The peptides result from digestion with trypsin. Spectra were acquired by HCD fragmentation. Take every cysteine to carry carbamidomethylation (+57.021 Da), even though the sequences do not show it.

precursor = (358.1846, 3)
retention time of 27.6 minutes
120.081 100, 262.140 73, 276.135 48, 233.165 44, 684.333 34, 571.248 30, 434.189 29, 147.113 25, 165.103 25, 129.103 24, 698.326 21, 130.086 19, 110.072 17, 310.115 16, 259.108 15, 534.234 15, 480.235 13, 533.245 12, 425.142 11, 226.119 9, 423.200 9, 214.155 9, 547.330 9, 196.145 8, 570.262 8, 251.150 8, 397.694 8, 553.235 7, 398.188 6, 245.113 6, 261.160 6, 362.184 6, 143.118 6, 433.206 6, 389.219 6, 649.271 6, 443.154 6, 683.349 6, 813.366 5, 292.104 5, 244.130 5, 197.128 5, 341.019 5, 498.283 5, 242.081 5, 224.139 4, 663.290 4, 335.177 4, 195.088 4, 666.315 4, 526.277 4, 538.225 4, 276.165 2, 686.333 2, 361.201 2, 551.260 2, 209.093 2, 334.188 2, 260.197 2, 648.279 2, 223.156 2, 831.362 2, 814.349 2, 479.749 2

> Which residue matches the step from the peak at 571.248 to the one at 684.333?
Observed difference: 113.085. Matching residue: leucine or isoleucine (L/I). Residue mass: 113.084.

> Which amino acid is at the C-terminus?
Lysine (K).

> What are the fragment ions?
110.072	imm. H
120.081	imm. F
129.103	y(1)-H2O
130.086	y(1)-NH3
147.113	y(1)
195.088	HG internal
223.156	IH-CO internal
233.165	a(2)
244.130	y(2)-H2O
245.113	y(2)-NH3
251.150	IH internal
261.160	b(2)
262.140	y(2)
276.135	FQ internal
310.115	HGN(+0.98) internal
389.219	b(3)
397.694	b(7)-NH3 2+
398.188	y(7)-NH3 2+
423.200	IHGN(+0.98) internal
425.142	HGN(+0.98)D internal
434.189	y(4)
480.235	y(8) 2+
526.277	FQIH internal
553.235	y(5)-H2O
571.248	y(5)
684.333	y(6)

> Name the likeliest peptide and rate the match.
LFQIHGN(+0.98)DK, probability 99%

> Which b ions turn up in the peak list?
b2 and b3.